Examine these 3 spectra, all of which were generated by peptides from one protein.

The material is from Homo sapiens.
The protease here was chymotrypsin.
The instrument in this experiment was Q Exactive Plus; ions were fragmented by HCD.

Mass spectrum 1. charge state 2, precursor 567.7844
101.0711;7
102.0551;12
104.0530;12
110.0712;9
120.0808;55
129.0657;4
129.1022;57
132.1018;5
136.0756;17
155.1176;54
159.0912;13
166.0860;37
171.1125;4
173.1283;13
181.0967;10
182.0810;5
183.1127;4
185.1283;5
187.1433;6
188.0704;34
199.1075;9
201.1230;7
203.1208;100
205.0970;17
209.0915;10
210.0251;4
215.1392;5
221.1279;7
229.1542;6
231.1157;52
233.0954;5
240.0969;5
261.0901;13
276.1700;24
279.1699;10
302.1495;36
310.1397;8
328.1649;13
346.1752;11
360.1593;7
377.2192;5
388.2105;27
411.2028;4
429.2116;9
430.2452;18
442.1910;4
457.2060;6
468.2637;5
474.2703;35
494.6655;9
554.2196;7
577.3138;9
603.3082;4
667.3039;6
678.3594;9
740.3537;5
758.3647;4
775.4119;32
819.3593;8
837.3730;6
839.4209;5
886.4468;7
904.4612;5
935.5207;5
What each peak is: 205.0970 y1, 302.1495 y2, 430.2452 y3, 577.3138 y4, 678.3594 y5, 775.4119 y6, 388.2105 y6++, 904.4612 y7, 231.1157 b2, 360.1593 b3, 457.2060 b4, 886.4468 y7-H2O, 203.1208 a2, 171.1125 int PT-CO, 181.0967 int PT-H2O, 199.1075 int PT, 233.0954 int ME-CO, 261.0901 int ME, 276.1700 int FK, 328.1649 int PTF-H2O, 346.1752 int PTF, 377.2192 int TFK, 474.2703 int PTFK, 102.0551 imm E, 104.0530 imm M, 120.0808 imm F, 159.0912 imm W
Possible peptides:
  VMEPTFKPW 0.99

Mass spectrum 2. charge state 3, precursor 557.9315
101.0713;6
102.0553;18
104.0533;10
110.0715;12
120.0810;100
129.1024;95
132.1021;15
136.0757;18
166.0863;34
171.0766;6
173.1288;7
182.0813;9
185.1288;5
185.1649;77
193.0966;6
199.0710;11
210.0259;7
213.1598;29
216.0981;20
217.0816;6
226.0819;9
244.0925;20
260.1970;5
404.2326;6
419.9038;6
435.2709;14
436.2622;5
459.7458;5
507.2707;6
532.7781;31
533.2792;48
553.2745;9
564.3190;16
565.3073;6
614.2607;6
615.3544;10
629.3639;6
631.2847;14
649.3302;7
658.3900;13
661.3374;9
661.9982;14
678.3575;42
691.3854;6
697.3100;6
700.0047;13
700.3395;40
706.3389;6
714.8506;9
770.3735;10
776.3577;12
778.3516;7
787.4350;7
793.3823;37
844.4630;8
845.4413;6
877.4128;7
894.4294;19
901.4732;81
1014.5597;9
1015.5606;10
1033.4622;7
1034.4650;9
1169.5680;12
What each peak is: 166.0863 y1, 435.2709 y3, 564.3190 y4, 678.3575 y5, 793.3823 y6, 894.4294 y7, 1169.5680 y10, 649.3302 y11++, 714.8506 y12++, 244.0925 b2, 631.2847 b6, 778.3516 b7, 697.3100 b12++, 776.3577 y6-NH3, 877.4128 y7-NH3, 706.3389 y12-NH3++, 770.3735 y13-H2O++, 226.0819 b2-H2O, 614.2607 b6-NH3, 216.0981 a2, 102.0553 imm E, 104.0533 imm M, 120.0810 imm F
Possible peptides:
  NEMKGAFTDNERIF 0.99

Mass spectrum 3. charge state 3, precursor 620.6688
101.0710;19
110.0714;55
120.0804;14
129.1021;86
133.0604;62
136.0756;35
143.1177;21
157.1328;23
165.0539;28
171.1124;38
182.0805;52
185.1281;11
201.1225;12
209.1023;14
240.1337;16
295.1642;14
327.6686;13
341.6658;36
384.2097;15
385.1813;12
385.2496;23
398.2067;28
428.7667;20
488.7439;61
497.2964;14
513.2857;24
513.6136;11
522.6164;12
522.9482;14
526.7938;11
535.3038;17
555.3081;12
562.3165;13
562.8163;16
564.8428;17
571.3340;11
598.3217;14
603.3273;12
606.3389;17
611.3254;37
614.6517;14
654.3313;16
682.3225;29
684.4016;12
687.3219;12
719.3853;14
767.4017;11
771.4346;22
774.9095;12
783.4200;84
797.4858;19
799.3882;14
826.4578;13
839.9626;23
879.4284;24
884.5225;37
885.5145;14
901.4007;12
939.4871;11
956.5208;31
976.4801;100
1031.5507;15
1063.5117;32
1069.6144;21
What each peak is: 182.0805 y1, 295.1642 y2, 879.4284 y7, 976.4801 y8, 488.7439 y8++, 1063.5117 y9, 684.4016 b6, 797.4858 b7, 884.5225 b8, 719.3853 b13++, 783.4200 b14++, 839.9626 b15++, 240.1337 b2-NH3, 120.0804 b2-H2O++, 774.9095 b14-NH3++, 682.3225 int PGDRQQ, 101.0710 imm Q, 136.0756 imm Y
Possible peptides:
  KQKVEALSPGDRQQIY 0.99

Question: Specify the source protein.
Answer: Presequence protease, mitochondrial (PITRM1, Q5JRX3).

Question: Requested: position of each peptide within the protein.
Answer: NEMKGAFTDNERIF (204-217), KQKVEALSPGDRQQIY (523-538), VMEPTFKPW (843-851).

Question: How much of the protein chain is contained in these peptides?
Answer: 39 of 1037 amino acid residues (4%).